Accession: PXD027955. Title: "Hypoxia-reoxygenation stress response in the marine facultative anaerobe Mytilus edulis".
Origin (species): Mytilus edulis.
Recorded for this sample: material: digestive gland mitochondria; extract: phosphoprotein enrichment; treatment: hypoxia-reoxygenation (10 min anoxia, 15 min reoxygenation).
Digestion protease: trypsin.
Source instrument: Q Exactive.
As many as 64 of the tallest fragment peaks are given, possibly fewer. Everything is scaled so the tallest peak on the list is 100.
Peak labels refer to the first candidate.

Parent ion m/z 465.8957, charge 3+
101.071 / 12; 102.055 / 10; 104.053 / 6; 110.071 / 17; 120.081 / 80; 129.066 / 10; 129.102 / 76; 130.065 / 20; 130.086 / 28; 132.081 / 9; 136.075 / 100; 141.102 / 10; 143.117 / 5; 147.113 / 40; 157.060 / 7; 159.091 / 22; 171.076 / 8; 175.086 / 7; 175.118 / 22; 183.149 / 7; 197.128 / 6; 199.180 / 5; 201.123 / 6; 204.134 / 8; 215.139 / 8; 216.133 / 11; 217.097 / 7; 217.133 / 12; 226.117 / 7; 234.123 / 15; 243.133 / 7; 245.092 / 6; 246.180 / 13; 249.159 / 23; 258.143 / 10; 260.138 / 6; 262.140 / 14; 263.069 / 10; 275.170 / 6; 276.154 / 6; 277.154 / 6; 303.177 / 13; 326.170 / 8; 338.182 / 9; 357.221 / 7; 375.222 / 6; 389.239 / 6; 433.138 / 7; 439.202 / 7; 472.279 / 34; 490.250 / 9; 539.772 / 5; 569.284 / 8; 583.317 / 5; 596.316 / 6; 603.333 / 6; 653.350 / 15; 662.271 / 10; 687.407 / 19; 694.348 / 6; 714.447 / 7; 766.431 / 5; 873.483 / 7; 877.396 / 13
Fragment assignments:
  147.113 y1 +K
  262.140 y2 +D
  375.222 y3 +L
  472.279 y4 +P
  687.407 y6 +SK
  873.483 y7 +W
  129.102 y1-H2O
  130.086 y1-NH3
  245.092 b2-NH3
  234.123 a2
  326.170 internal-PLD
  120.081 immonium F
  159.091 immonium W
Peptide: NFC(+57.02)TWSKPLDK (99%)
Modifications: carbamidomethylation on C3 | Monoisotopic mass: 1394.6653 Da | Explained intensity: 39% | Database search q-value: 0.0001 | Neutral mass: 1394.665 Da | Order taken from the database: N1-T4, S6-K7